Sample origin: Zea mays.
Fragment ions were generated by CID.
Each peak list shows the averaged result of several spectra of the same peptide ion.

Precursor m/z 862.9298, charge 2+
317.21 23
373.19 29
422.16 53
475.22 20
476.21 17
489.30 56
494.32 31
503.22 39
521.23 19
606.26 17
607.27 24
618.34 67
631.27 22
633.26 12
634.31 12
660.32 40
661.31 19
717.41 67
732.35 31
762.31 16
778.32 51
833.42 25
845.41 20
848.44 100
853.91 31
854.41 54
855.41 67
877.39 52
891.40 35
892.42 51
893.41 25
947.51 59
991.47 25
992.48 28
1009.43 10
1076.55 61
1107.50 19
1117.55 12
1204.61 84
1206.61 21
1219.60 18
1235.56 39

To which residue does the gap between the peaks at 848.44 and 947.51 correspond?
The gap is 99.07, which matches valine (V), residue mass 99.07.

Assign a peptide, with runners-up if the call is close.
1. YGNSVQEVMVETALGK 0.99

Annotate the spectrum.
ion	m/z
y3+	317.21
b4+	422.16
y5+	489.30
b5-H2O+	503.22
b5+	521.23
y6+	618.34
b6-H2O+	631.27
y7+	717.41
b7+	778.32
y8+	848.44
p-H2O++	853.91
p-NH3++	854.41
b8+	877.39
y9+	947.51
y10+	1076.55
b10+	1107.50
y11+	1204.61

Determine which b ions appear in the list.
b4, b5, b7, b8 and b10.

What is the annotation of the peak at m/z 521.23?
The identity of the m/z 521.23 peak is b5+: the first 5 residues (YGNSV), charge 1+.

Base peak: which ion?
Ion y8+ is the peak at m/z 848.44: the last 8 residues (MVETALGK), charge 1+.

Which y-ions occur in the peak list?
y3, y5, y6, y7, y8, y9, y10 and y11.